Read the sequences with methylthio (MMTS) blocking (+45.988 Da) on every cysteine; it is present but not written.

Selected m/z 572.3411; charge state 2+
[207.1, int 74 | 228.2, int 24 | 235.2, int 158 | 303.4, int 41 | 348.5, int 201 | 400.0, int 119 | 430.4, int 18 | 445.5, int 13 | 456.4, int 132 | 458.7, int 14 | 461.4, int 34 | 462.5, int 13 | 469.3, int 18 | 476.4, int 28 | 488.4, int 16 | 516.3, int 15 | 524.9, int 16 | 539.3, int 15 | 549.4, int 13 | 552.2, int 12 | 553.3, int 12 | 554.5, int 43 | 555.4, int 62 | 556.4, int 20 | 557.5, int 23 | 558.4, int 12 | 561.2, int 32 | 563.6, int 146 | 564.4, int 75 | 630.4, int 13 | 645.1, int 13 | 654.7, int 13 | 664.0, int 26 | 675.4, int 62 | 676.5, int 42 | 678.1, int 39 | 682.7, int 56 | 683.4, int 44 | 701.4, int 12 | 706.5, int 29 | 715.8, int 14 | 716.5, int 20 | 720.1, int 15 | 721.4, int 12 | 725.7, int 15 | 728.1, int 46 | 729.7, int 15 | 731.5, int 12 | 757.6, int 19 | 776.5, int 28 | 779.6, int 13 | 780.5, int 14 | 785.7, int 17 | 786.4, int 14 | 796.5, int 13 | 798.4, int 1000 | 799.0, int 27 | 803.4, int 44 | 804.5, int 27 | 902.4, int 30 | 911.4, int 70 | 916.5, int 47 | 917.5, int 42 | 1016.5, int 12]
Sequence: LNLQTILNSK [99%]
PTMs: none
Elemental formula: C50H90N14O16
Intensity explained: 13%
Bonds covered: 4 of 9
Protein match: Failed axon connections (BEMITA_LOCUS5157, A0A9P0A5B6)
Protein positions: 127-136
Observed mass: 1142.668 Da
Explained peaks: [(461.4, "y(4)"), (675.4, "y(6)"), (803.4, "y(7)"), (916.5, "y(8)"), (228.2, "b(2)"), (683.4, "b(6)"), (563.6, "prec-18^2+"), (462.5, "y(4) 13C"), (804.5, "y(7) 13C")]

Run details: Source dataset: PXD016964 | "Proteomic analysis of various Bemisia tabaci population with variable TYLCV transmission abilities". The sample material stems from Bemisia tabaci. Whole-body proteomes of nine laboratory-reared whitefly populations from two cryptic species (MEAM1 and MED) differing in their ability to transmit Tomato yellow leaf curl virus were compared. The aim was to find insect and bacterial symbiont proteins associated with efficient virus transmission, with three biological and three technical replicates per population. Recorded for this sample: material: whole adult insects; medium: cotton seedlings. Digestion enzyme: trypsin. Data acquired on LTQ Orbitrap Velos. Fragments were measured at unit resolution, so match them within 0.5 m/z.